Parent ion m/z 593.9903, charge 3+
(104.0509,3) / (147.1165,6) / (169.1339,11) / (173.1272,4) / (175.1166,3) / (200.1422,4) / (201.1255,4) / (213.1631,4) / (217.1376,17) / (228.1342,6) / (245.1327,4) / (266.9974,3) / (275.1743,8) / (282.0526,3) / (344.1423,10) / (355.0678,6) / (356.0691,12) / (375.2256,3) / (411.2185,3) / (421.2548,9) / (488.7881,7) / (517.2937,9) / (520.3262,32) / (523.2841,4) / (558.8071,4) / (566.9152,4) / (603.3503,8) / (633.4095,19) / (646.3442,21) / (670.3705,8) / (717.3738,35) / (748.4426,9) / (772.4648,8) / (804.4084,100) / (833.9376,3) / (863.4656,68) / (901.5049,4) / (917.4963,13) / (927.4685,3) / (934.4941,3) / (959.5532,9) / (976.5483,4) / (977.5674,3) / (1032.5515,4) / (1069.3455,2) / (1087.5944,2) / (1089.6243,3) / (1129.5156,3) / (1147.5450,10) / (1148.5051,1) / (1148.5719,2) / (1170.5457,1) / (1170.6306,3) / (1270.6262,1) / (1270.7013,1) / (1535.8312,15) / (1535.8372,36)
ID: HVLAVLDDLSAEELGAK
Match confidence: high, 99%
Mods: none
Monoisotopic mass: 1778.9414 Da
Mass error: +4.3 ppm
Explained intensity: 60%
Backbone bonds with an ion: 10 of 16
Precursor neutral mass: 1778.949 Da
What each peak is:
y3+: 275.1743
y5+: 517.2937
y6+: 646.3442
y7+: 717.3738
y8+: 804.4084
y9+: 917.4963
y11+: 1147.5450
b4+: 421.2548
b5+: 520.3262
b6+: 633.4095
b7+: 748.4426
b8+: 863.4656
b9+: 976.5483
y2-NH3+: 201.1255
y11-H2O+: 1129.5156
b10-H2O++: 523.2841
b11-H2O++: 558.8071

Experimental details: organism=Actinidia chinensis. Conditions of this sample: material: extracellular vesicles from pollen; treatment: germinated pollen; medium: germination medium (10% sucrose, boric acid, calcium nitrate). Proteins were proteolysed with trypsin. MS/MS acquired on TripleTOF 6600.